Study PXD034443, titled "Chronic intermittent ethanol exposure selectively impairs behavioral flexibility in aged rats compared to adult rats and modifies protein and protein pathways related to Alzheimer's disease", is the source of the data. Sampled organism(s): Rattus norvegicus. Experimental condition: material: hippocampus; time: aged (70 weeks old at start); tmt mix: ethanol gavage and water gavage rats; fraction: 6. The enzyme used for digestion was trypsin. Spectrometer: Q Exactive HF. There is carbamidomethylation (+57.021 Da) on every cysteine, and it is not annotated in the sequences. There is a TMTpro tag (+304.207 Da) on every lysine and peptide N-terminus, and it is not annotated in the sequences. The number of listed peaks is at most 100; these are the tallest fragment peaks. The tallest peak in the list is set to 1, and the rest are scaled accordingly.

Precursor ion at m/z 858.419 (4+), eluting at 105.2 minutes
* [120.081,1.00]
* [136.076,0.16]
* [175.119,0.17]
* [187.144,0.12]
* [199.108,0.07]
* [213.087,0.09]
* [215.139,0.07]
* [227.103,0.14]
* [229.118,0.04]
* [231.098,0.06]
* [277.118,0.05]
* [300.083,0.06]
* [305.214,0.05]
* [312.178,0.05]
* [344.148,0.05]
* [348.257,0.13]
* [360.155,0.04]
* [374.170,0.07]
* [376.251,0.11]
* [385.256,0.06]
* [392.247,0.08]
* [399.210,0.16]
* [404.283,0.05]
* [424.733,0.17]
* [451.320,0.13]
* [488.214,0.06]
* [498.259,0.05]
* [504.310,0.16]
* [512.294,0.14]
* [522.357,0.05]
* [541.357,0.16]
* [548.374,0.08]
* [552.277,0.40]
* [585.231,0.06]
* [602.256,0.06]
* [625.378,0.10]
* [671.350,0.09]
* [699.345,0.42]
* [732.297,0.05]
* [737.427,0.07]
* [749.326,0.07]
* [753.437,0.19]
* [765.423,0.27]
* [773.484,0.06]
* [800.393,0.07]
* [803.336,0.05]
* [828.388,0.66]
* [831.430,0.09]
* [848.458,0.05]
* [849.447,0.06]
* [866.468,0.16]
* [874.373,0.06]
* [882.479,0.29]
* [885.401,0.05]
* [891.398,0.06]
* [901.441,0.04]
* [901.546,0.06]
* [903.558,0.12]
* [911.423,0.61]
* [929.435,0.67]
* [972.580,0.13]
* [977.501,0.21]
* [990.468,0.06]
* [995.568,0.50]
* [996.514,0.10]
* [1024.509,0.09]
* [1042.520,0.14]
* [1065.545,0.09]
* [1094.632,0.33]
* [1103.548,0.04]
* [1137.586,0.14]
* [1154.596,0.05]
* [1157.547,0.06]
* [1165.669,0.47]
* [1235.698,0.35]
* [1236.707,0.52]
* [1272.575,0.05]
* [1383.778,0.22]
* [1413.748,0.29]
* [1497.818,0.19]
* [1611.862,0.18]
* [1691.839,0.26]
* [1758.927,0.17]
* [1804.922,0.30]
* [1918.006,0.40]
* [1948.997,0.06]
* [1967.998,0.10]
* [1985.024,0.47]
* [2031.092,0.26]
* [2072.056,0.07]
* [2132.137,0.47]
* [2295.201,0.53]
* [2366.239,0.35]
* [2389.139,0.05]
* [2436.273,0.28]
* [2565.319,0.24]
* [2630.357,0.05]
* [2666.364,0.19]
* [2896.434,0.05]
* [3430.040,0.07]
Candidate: SCFETIDDSSPEFNNFAAVLEQILSHR [0.99]
Formula: C144[13C]7H229N37[15N]2O50S
Monoisotopic mass: 3429.6472 Da
Bond coverage: 25 of 26
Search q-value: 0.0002
Species: Rattus norvegicus
Peak annotations:
175.119: y1
312.178: y2
399.210: y3
512.294: y4
625.378: y5
753.437: y6
882.479: y7
995.568: y8
1094.632: y9
1165.669: y10
1236.707: y11
1383.778: y12
1497.818: y13
1611.862: y14
1758.927: y15
1985.024: y17
2072.056: y18
2389.139: y21
392.247: b1
552.277: b2
699.345: b3
828.388: b4
929.435: b5
1042.520: b6
1157.547: b7
1272.575: b8
1967.998: y17-NH3
911.423: b5-H2O
1024.509: b6-H2O
671.350: a3
800.393: a4
901.441: a5
187.144: internal-TI-CO
199.108: internal-PE-CO
213.087: internal-ET-H2O
215.139: internal-TI
227.103: internal-PE
229.118: internal-ID
231.098: internal-ET
277.118: internal-FE
344.148: internal-IDD
374.170: internal-PEF
488.214: internal-PEFN
602.256: internal-PEFNN
749.326: internal-PEFNNF
120.081: immonium F
305.214: whole tag